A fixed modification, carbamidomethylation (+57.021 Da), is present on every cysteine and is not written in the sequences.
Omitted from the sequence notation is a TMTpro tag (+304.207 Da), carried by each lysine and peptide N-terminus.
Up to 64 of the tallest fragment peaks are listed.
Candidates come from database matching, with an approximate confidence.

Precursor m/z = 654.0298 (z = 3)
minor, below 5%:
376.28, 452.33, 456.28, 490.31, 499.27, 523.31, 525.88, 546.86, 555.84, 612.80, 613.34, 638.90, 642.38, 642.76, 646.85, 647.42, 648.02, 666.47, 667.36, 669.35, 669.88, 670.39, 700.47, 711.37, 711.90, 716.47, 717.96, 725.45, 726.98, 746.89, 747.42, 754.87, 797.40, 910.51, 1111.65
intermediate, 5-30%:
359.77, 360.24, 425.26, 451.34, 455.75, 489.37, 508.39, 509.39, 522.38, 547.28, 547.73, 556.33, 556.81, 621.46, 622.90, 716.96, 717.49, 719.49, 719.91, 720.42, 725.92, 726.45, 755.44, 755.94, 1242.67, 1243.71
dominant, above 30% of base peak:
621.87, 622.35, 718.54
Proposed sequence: EYEALSNMPVAK
Estimated confidence: confident
Formula: C75[13C]14H144N16[15N]4O26S; Precursor error: +2.2 ppm; Intensity explained: 64%; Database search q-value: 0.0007; Observed mass: 1959.068 Da; Order taken from the database: E1-E3
Fragment annotation: 359.77 -> y4++ | 425.26 -> y5++ | 451.34 -> y1 | 452.33 -> y1 iso1 | 455.75 -> b5++ | 499.27 -> b6++ | 522.38 -> y2 | 523.31 -> y2 iso1 | 525.88 -> y7++ | 547.28 -> b7-H2O++ | 556.33 -> b7++ | 621.46 -> y3 | 621.87 -> b8++ | 670.39 -> b9++ | 700.47 -> y4-H2O | 718.54 -> y4 | 719.49 -> y4 iso1 | 719.91 -> b10++ | 726.45 -> b3 | 797.40 -> b4 | 910.51 -> b5 | 1111.65 -> b7 | 1242.67 -> b8 | 1243.71 -> b8 iso1

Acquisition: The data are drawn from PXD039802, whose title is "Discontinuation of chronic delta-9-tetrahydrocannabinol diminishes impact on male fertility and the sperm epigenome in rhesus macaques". The biological material was derived from Macaca mulatta. Digestion enzyme: trypsin. Source instrument: Orbitrap Fusion. Fragment m/z values are accurate only to about 0.5.